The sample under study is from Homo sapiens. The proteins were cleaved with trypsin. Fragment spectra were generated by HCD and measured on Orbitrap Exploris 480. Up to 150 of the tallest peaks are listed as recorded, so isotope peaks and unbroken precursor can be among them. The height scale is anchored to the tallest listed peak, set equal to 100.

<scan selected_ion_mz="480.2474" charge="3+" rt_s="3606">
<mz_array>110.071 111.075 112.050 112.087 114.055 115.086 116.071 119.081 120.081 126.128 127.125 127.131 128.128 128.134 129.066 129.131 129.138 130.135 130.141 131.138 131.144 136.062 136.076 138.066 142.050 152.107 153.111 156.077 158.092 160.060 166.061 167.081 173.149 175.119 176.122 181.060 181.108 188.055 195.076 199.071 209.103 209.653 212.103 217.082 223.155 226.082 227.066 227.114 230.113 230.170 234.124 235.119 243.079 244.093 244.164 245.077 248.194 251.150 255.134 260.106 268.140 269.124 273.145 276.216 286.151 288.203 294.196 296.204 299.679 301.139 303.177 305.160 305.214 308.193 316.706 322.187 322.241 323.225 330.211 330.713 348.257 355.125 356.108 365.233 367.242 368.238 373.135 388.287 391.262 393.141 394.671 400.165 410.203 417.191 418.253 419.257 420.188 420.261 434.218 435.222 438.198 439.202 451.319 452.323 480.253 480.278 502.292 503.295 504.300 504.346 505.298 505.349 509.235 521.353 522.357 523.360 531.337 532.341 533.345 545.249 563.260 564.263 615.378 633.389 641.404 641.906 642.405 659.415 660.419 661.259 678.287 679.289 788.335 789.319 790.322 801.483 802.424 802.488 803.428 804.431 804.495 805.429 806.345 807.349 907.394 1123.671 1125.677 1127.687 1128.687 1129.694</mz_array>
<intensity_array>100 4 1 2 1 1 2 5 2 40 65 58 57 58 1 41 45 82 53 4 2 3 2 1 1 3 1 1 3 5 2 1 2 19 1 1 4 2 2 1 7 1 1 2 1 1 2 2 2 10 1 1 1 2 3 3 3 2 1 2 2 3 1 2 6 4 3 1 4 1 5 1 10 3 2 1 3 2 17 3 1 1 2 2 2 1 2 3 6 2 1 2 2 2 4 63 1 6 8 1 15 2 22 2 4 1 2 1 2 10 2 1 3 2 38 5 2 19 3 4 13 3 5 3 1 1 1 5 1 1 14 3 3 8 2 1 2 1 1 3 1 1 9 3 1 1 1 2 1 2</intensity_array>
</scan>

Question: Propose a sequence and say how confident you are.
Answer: {"[TMTpro]-NLTQDEMQR": "99%"}

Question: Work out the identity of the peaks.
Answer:
- 112.087: R-NH3 immonium
- 126.128: reporter
- 127.125: reporter
- 127.131: reporter
- 128.128: reporter
- 128.134: reporter
- 129.131: reporter
- 129.138: reporter
- 130.135: reporter
- 130.141: reporter
- 131.138: reporter
- 131.144: reporter
- 158.092: y1-NH3
- 175.119: y1
- 176.122: y1+i
- 286.151: y2-NH3
- 303.177: y2
- 305.214: whole tag
- 355.125: internal QDE-H2O
- 373.135: internal QDE
- 391.262: a1
- 394.671: y6-H2O^2
- 417.191: y3-NH3
- 419.257: b1
- 420.261: b1+i
- 434.218: y3
- 435.222: y3+i
- 504.346: a2
- 505.349: a2+i
- 532.341: b2
- 533.345: b2+i
- 545.249: y4-H2O
- 563.260: y4
- 564.263: y4+i
- 615.378: b3-H2O
- 633.389: b3
- 661.259: y5-NH3
- 678.287: y5
- 679.289: y5+i
- 788.335: y6-H2O
- 789.319: y6-NH3
- 790.322: y6-NH3+i
- 806.345: y6
- 807.349: y6+i
- 907.394: y7

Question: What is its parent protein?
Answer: Eukaryotic translation initiation factor 3 subunit A (EIF3A, Q14152), residues 309 to 317.

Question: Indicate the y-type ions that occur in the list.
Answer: y1, y2, y3, y4, y5, y6 and y7.

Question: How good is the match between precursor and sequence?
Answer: The calculated m/z equals 480.2475; accordingly, the error equals -0.2 ppm.